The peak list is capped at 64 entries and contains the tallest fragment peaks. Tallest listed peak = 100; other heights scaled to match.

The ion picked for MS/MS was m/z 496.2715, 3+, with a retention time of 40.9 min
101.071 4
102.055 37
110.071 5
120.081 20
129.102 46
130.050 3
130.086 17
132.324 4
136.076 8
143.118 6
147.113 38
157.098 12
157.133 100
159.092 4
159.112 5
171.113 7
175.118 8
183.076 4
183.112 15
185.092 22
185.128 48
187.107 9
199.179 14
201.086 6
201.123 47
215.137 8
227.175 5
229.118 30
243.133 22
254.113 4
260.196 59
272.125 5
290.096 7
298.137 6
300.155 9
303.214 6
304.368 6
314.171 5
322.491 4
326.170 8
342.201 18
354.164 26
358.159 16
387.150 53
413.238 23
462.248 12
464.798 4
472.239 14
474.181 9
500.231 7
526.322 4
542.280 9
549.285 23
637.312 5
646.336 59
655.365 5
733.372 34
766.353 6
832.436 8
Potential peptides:
  AILDIEVSPSSDIK [possible]
  ALLDIEVSPSSDIK [possible]
Mass alone cannot separate the I and L versions.
Ion assignments, assuming the first: 147.11: y1, 260.20: y2, 462.25: y4, 549.29: y5, 646.34: y6, 733.37: y7, 832.44: y8, 185.13: b2, 413.24: b4, 526.32: b5, 655.37: b6, 129.10: y1-H2O, 130.09: y1-NH3, 472.24: y9-H2O++, 157.13: a2, 157.10: int. SP-CO, 159.11: int. VS-CO, 185.09: int. SP, 187.11: int. VS, 199.18: int. IL-CO, 201.12: int. LD-CO, 215.14: int. IE-CO, 227.18: int. IL, 229.12: int. LD, 243.13: int. IE, 254.11: int. SPS-H2O, 272.13: int. SPS, 290.10: int. SSD, 342.20: int. ILD, 358.16: int. DIE, 387.15: int. PSSD, 500.23: int. PSSDI, 102.06: E immonium

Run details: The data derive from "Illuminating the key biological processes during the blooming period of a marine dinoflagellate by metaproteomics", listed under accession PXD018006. Sample: Prorocentrum donghaiense. Proteins were cut into peptides with trypsin. For these measurements the instrument was Q Exactive HF and fragmentation was done by HCD.